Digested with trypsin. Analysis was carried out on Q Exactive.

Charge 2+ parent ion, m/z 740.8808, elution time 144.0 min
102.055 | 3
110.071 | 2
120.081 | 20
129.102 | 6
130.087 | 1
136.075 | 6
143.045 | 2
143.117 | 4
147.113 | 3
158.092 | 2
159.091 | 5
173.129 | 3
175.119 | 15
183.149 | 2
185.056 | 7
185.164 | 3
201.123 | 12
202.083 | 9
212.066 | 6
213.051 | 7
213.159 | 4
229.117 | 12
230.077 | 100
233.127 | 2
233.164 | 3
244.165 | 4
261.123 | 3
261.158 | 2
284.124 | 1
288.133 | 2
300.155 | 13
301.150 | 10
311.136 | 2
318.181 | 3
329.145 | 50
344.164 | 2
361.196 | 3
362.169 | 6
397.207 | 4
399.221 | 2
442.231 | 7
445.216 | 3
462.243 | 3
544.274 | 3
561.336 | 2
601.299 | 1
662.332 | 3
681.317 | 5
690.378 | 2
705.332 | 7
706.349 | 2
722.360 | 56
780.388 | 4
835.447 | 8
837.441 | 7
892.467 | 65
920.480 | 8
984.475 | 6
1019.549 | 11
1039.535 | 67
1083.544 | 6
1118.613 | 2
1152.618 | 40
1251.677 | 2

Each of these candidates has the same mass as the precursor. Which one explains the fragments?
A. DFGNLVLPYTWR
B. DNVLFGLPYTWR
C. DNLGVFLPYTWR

Answer: B (DNVLFGLPYTWR). The b and y ions that match come to 5 for A, 12 for B and 7 for C.

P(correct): 0.99
Identified fragments:
b2+	230.077
y8+	1039.535
y7+	892.467
y5+	722.360
b3+	329.145
y9+	1152.618
F immonium	120.081
y1+	175.119
a3+	301.150
a2+	202.083
y6+	835.447
y5-NH3+	705.332
b4+	442.231
b2-NH3+	213.051
Y immonium	136.075
b2-H2O+	212.066
internal PYT	362.169
W immonium	159.091
internal VL	213.159
internal PY	261.123
y2+	361.196
y3-NH3+	445.216
y3+	462.243
internal LFG	318.181
internal LF-CO	233.164
internal VL-CO	185.164
b3-H2O+	311.136
internal LF	261.158
internal TW	288.133
y1-NH3+	158.092
internal PY-CO	233.127
y10+	1251.677